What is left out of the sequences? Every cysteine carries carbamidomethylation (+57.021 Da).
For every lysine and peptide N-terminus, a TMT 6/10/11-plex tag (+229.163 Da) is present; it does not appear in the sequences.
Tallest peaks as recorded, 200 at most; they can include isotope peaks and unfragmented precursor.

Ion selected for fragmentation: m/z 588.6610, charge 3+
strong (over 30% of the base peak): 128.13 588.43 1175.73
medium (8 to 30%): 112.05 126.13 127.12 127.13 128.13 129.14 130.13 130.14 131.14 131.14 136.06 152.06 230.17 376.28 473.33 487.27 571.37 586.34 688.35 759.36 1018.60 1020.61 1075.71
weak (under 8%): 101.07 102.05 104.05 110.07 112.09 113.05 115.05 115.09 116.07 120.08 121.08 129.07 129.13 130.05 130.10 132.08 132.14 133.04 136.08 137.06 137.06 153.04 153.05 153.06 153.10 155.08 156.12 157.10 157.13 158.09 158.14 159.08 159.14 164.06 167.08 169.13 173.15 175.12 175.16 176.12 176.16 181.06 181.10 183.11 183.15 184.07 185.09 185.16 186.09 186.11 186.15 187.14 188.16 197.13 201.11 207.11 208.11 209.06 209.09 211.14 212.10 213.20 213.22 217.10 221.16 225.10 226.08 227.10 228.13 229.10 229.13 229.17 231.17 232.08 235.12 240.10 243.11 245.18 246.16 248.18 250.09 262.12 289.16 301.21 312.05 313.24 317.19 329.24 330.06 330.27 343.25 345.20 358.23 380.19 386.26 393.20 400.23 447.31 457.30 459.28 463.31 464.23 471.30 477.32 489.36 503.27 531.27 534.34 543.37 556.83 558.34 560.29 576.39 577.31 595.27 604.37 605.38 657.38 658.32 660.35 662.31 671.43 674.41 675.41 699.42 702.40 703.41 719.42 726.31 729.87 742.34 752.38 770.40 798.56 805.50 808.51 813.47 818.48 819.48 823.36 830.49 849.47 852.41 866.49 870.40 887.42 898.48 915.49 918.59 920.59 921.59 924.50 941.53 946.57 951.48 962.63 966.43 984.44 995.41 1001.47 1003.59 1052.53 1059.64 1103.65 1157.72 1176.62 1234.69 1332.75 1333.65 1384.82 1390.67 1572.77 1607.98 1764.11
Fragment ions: 376.28 y(1); 447.31 y(2); 534.34 y(3); 605.38 y(4); 719.42 y(5); 866.49 y(6); 345.20 b(1); 503.27 b(3); 560.29 b(4); 688.35 b(5); 898.48 b(7); 702.40 y(5)-NH3; 849.47 y(6)-NH3; 660.35 a(5); 101.07 Imm-Q; 120.08 Imm-F; 230.17 tag ion; 126.13 tag reporter; 127.12 tag reporter; 127.13 tag reporter; 128.13 tag reporter; 128.13 tag reporter; 129.13 tag reporter; 129.14 tag reporter; 130.13 tag reporter; 130.14 tag reporter; 131.14 tag reporter; 131.14 tag reporter; 121.08 Imm-F isotope; 132.14 tag reporter isotope; 231.17 tag ion isotope
Interpretation: DASGQPIFNASAK
Probability: 90%
Calculated mass: 1762.9619 Da; Share of listed intensity explained: 35%; Cleavages seen: 10 of 12; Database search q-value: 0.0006; Organism: Homo sapiens; Neutral mass: 1762.961 Da

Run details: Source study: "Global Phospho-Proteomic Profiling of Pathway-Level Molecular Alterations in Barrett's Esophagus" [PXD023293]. Sample from Homo sapiens. Conditions of this sample: material: esophageal biopsy; multiplexed: Barrett's esophagus, paired adjacent normal and non-Barrett's control biopsies. Proteins were subjected to digestion with trypsin. Spectra were acquired on Q Exactive HF-X. These are deconvoluted peaks, so an ion of higher charge, the precursor included, can appear at its 1+ m/z.